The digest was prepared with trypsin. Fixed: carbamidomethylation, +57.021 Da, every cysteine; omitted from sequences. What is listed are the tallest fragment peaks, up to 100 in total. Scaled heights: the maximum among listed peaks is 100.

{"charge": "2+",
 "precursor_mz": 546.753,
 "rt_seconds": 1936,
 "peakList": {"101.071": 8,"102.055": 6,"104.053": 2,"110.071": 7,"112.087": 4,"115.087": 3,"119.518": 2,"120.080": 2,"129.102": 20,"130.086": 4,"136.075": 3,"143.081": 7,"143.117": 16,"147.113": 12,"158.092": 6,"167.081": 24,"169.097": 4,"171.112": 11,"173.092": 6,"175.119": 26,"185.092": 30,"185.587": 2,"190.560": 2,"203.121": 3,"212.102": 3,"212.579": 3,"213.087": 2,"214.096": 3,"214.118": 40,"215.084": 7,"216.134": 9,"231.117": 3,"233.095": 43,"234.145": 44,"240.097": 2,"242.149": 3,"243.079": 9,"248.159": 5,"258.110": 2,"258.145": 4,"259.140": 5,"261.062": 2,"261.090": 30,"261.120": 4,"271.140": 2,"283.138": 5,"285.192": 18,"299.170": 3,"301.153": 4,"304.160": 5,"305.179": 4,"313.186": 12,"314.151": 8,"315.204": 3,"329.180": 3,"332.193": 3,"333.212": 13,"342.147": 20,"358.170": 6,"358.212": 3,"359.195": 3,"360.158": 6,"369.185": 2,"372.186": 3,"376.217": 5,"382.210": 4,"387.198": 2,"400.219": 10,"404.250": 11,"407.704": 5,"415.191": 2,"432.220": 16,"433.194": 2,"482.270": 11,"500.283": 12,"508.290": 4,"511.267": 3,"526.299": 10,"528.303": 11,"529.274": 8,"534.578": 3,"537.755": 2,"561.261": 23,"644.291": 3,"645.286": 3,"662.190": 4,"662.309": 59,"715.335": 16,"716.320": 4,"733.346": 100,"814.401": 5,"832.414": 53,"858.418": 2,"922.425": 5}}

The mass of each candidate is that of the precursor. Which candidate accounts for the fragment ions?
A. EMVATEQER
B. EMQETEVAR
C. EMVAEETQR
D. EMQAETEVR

EMVATEQER (A). Counting the matched b and y ions gives 9 for A, 3 for B, 6 for C and 3 for D.

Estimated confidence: 0.99
Fragment assignments: {"y6": 733.346, "y5": 662.309, "y7": 832.414, "a2": 233.095, "b2": 261.090, "y1": 175.119, "y4": 561.261, "b3-H2O": 342.147, "y3": 432.220, "y6-H2O": 715.335, "int(VA-CO)": 143.117, "int(VA)": 171.112, "b2-H2O": 243.079, "Imm-Q": 101.071, "a1": 102.055, "b3": 360.158, "y6-H2O(2+)": 358.170, "y1-NH3": 158.092, "int(AT)": 173.092, "y7-H2O(2+)": 407.704, "y2": 304.160, "y7-H2O": 814.401, "y6-NH3": 716.320, "Imm-R-NH3": 112.087, "int(MV-CO)": 203.121, "int(MV)": 231.117, "y5-NH3": 645.286, "int(EQ-H2O)": 240.097, "y3-NH3": 415.191, "Imm-M": 104.053, "int(EQ)": 258.110}